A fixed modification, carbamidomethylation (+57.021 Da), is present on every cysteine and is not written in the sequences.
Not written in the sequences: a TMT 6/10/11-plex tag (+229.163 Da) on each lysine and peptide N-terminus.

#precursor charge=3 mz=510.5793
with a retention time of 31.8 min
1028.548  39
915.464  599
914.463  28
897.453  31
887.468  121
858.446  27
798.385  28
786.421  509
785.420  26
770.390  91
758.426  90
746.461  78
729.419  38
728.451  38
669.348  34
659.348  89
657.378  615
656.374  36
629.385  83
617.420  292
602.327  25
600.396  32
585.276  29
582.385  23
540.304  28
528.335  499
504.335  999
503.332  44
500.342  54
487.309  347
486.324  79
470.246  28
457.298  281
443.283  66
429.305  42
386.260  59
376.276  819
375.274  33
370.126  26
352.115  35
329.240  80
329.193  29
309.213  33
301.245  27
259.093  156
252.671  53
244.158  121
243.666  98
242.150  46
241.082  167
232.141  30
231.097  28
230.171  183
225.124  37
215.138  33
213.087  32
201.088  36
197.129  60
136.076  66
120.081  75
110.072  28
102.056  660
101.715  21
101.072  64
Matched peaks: 232.141 (y2+) | 470.246 (y4+) | 585.276 (y5+) | 540.304 (b2+) | 669.348 (b3+) | 798.385 (b4+) | 770.390 (a4+) | 102.056 (immonium E) | 110.072 (immonium H) | 120.081 (immonium F) | 136.076 (immonium Y) | 230.171 (intact tag)
Sequence: FYEEFDTHGR [fairly high]
PTMs: only the fixed ones | Molecular formula: C67[13C]4H97N16[15N]O21 | Bond coverage: 6 of 9 | Protein's organism: Rattus norvegicus

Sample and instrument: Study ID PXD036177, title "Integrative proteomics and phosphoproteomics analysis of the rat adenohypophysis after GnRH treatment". Taxonomy: Rattus norvegicus. Proteolysis: trypsin. Precursors were fragmented using HCD; instrument: Q Exactive HF.